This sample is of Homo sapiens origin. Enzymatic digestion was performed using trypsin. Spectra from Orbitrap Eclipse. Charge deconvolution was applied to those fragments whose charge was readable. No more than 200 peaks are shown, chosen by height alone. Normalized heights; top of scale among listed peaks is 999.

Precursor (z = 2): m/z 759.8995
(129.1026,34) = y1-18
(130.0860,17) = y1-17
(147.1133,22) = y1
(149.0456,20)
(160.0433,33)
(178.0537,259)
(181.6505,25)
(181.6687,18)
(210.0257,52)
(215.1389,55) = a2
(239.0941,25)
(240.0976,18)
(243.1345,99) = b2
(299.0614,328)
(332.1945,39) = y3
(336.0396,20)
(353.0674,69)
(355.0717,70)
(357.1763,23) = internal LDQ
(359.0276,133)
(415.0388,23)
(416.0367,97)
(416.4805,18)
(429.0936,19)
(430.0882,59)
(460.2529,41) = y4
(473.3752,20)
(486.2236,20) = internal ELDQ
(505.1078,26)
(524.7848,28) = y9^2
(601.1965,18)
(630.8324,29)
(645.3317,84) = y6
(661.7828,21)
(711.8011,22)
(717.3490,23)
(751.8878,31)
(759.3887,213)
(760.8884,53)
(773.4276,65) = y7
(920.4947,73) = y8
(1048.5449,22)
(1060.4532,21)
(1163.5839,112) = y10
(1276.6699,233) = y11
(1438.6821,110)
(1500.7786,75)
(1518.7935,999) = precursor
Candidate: LELDQFKGQQGQK
How sure: confident, 99%
Modifications: none | Chemical formula: C66H107N19O22 | Monoisotopic mass: 1517.7838 Da | Intensity explained: 50% | Bond coverage: 9 of 12 | From protein: X-ray repair cross-complementing protein 6 (XRCC6, P12956) | Protein's organism: Homo sapiens | Neutral mass: 1517.784 Da | Peptide ends: one end was not made by the enzyme | Residues whose order the peaks leave open: L1-E2, G8-Q9, G11-Q12